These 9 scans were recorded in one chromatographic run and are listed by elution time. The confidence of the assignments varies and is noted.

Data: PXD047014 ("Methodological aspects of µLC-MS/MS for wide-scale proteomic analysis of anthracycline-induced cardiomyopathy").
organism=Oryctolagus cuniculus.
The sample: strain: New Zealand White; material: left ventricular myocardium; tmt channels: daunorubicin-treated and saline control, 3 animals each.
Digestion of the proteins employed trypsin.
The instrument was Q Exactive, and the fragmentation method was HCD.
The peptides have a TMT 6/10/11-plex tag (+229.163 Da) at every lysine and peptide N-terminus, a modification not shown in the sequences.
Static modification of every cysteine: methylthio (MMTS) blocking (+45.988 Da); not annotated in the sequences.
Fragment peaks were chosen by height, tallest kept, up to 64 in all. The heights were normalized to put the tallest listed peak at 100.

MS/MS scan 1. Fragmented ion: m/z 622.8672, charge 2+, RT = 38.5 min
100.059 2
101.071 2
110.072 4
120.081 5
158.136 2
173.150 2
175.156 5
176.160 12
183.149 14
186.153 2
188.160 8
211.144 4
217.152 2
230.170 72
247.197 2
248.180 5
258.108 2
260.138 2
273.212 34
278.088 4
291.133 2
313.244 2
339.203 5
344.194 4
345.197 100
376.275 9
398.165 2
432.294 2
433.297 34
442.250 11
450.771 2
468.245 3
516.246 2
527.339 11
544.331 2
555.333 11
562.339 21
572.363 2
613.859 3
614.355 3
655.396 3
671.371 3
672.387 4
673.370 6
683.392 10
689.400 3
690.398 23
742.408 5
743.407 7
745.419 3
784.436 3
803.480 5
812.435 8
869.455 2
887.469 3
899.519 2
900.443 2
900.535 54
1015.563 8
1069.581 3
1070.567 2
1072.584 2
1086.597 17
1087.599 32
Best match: DPIQEGK (99%)
Mods: only the fixed ones
Peak labels:
ion	m/z
y1	376.275
y2	433.297
y3	562.339
y4	690.398
y5	803.480
y6	900.535
y6^2+	450.771
b1	345.197
b2	442.250
b3	555.333
b4	683.392
b5	812.435
b6	869.455
y3-18	544.331
y4-18	672.387
y4-17	673.370
a3	527.339
a4	655.396
a5	784.436
precursor-18^2+	613.859
precursor-17^2+	614.355
int. PI-28	183.149
int. PI	211.144
int. QE	258.108
int. PIQ	339.203
int. PIQE	468.245
immonium Q	101.071
intact tag	230.170

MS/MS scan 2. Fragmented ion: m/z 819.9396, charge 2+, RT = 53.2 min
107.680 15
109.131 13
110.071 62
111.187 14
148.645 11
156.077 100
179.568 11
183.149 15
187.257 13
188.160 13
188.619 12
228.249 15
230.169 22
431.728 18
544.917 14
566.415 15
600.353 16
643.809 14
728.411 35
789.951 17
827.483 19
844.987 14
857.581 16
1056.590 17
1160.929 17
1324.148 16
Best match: QELQVQTPLSEH via the M+1 peak (75%)
Peak labels:
ion	m/z
y1	156.077
b3	600.353
b4	728.411
b5	827.483
b7	1056.590
immonium H	110.071
intact tag	230.169

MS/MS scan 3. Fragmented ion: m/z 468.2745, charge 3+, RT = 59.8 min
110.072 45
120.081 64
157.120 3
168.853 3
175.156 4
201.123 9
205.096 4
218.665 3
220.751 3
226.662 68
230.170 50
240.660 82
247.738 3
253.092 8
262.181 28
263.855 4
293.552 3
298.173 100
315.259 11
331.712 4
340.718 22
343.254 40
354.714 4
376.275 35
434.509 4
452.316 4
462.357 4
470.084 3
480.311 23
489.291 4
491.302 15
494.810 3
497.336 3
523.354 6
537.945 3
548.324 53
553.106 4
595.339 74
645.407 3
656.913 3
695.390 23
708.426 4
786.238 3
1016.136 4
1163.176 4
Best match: LHDIFGDK (99%)
Mods: only the fixed ones
Peak labels:
ion	m/z
y1	376.275
y2	491.302
y3	548.324
y4	695.390
b1	343.254
b2	480.311
b2^2+	240.660
b3	595.339
b3^2+	298.173
b4	708.426
b4^2+	354.714
a1	315.259
a2	452.316
int. FG	205.096
int. HD	253.092
immonium H	110.072
immonium F	120.081
intact tag	230.170

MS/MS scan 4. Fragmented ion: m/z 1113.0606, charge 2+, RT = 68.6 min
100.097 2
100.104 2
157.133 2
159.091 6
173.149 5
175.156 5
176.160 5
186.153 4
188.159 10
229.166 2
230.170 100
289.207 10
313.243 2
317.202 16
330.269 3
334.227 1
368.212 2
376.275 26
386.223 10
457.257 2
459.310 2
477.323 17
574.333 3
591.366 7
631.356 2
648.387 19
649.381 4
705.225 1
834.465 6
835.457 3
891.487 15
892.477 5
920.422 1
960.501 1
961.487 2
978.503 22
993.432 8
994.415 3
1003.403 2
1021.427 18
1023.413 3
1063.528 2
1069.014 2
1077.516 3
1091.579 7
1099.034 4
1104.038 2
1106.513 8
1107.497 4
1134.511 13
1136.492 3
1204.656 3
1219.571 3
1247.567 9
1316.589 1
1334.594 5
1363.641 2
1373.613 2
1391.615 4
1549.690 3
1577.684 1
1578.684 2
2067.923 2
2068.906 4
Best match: VVYENGVFM(+15.99)CAEGTGK via the M+1 peak (25%)
Peak labels:
ion	m/z
y1	376.275
b3	591.366
b5	834.465
b6	891.487
y4-17	574.333
y10-17	1316.589
y11-17	1373.613
precursor-17^2+	1104.038
intact tag	230.170

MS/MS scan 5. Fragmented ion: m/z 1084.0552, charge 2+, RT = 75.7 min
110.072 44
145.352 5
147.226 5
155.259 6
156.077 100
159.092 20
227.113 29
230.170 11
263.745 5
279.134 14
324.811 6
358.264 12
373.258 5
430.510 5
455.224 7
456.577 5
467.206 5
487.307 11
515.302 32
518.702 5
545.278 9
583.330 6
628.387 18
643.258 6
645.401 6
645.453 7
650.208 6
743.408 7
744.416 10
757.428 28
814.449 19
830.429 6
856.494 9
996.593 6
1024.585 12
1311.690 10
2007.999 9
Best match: GVEIEGPLSAETNWDIAH (90%)
Mods: only the fixed ones
Peak labels:
ion	m/z
y1	156.077
y2	227.113
y4	455.224
b3	515.302
b4	628.387
b5	757.428
b6	814.449
b8	1024.585
b11	1311.690
a2	358.264
a3	487.307
a8	996.593
immonium H	110.072
immonium W	159.092
intact tag	230.170

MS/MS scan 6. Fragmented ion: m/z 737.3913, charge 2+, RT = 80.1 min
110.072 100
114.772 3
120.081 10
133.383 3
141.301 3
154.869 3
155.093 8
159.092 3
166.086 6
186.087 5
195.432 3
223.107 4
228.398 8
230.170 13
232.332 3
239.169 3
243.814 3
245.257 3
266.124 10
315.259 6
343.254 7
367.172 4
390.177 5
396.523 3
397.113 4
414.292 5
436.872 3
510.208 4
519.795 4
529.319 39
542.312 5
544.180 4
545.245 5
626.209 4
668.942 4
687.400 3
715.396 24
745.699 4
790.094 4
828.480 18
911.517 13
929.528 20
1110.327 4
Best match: IADWLTHQGGF (99%)
Mods: only the fixed ones
Peak labels:
ion	m/z
y1	166.086
y2	223.107
y5	545.245
b1	343.254
b2	414.292
b3	529.319
b4	715.396
b5	828.480
b6	929.528
y4-18	390.177
b6-18	911.517
a1	315.259
a4	687.400
int. QG	186.087
int. HQ	266.124
int. THQ	367.172
immonium H	110.072
immonium F	120.081
immonium W	159.092
intact tag	230.170

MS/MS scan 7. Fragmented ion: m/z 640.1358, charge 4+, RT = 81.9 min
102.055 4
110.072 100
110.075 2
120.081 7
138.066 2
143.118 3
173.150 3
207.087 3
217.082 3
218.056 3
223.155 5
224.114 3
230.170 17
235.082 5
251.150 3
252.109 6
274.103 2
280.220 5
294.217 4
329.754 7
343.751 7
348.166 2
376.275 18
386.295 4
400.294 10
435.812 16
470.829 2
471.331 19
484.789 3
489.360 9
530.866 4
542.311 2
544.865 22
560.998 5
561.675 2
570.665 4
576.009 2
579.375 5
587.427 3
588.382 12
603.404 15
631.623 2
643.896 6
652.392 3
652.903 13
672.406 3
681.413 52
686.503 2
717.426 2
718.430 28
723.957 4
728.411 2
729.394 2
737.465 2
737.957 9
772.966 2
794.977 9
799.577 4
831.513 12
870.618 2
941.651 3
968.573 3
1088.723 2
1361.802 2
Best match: KVLAAFSEGLNHLDNLK via the M+1 peak (99%)
Mods: only the fixed ones
Peak labels:
ion	m/z
y1	376.275
y2	489.360
y3	603.404
y4	718.430
y5	831.513
y6	968.573
y6^2+	484.789
b1	587.427
b1^2+	294.217
b2	686.503
b2^2+	343.751
b3	799.577
b3^2+	400.294
b4	870.618
b4^2+	435.812
b5	941.651
b5^2+	471.331
b6	1088.723
b6^2+	544.865
b7^2+	588.382
b8^2+	652.903
b9^2+	681.413
b10^2+	737.957
b11^2+	794.977
b12^3+	576.009
b7-18^2+	579.375
b8-18^2+	643.896
b9-18^2+	672.406
int. SE	217.082
int. HL-28	223.155
int. NH-28	224.114
int. HL	251.150
int. NH	252.109
int. SEG	274.103
immonium E	102.055
immonium H	110.072
immonium F	120.081
intact tag	230.170

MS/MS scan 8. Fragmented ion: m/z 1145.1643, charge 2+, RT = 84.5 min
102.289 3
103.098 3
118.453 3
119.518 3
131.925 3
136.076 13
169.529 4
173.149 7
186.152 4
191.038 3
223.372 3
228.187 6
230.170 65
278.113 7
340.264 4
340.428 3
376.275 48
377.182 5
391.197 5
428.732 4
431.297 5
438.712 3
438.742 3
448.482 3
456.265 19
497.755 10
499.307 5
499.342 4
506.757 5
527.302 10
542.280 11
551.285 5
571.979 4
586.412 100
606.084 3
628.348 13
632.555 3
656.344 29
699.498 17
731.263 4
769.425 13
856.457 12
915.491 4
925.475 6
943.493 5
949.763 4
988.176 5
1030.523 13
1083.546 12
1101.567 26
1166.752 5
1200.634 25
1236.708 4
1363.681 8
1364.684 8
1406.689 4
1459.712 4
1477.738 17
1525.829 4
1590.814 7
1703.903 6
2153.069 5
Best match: PEAELSSSAVYNLLPLK (99%)
Mods: only the fixed ones
Peak labels:
ion	m/z
y1	376.275
y3	586.412
y4	699.498
b2	456.265
b3	527.302
b4	656.344
b5	769.425
b6	856.457
b7	943.493
b8	1030.523
b9	1101.567
b10	1200.634
b11	1363.681
b12	1477.738
b13	1590.814
b14	1703.903
b7-18	925.475
b9-18	1083.546
b12-18	1459.712
a3	499.307
a4	628.348
a7	915.491
int. YN	278.113
int. VYN	377.182
int. YNL	391.197
immonium Y	136.076
intact tag	230.170
b11 iso1	1364.684

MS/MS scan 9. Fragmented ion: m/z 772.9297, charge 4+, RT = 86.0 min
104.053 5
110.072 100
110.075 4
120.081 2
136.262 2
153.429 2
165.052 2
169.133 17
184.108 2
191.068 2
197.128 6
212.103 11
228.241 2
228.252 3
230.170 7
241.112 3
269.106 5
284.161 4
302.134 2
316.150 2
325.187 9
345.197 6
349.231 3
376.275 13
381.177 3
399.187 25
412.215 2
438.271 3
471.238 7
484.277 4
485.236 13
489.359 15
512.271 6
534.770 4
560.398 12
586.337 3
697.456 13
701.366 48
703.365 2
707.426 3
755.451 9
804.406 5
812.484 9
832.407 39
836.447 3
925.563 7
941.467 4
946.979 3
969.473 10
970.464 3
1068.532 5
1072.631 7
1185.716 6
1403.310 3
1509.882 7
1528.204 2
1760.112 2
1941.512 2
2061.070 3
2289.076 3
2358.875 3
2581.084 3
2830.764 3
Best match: DIQN(+0.98)MHVPVSDLPNLLFLDHALK (98%)
Mods: deamidation on N4
Peak labels:
ion	m/z
y1	376.275
y2	489.359
y3	560.398
y4	697.456
y4^2+	349.231
y5	812.484
y6	925.563
y7	1072.631
y8	1185.716
y11^2+	755.451
b1	345.197
b3	586.337
b4	701.366
b5	832.407
b6	969.473
b6^2+	485.236
b7	1068.532
b7^2+	534.770
a5	804.406
a6	941.467
int. VP-28	169.133
int. PN-28	184.108
int. VP	197.128
int. PN	212.103
int. MH-28	241.112
int. MH	269.106
int. PVS	284.161
int. VSD	302.134
int. SDL	316.150
int. LPN	325.187
int. PVSD	399.187
int. LPNL	438.271
int. PVSDL	512.271
immonium M	104.053
immonium H	110.072
immonium F	120.081
intact tag	230.170